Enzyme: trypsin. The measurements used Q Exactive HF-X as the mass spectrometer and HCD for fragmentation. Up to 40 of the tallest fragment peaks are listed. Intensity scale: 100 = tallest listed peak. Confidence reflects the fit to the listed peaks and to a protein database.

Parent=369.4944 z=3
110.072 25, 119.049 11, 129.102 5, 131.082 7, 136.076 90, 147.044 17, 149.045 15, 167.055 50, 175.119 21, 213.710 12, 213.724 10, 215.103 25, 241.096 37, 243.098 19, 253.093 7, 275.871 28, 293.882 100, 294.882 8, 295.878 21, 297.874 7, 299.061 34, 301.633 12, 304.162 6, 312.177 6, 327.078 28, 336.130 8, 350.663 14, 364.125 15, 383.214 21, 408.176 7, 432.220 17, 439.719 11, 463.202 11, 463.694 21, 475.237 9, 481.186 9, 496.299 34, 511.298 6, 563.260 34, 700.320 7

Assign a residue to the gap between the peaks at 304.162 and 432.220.
The match is glutamine (Q): gap 128.058, residue mass 128.059.

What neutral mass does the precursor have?
That works out to 1105.461 Da: (m/z − 1.00728) × 3.

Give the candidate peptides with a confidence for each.
YQDHMQER (secure, 99%)

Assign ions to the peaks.
y1	175.12
y2	304.16
y3	432.22
y4	563.26
y5	700.32
y5(2+)	350.66
y6(2+)	408.18
y7-H2O(2+)	463.20
y7-NH3(2+)	463.69
imm(H)	110.07
imm(Y)	136.08

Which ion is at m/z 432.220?
m/z 432.220 corresponds to y3, i.e. the last 3 residues (QER), charge 1+.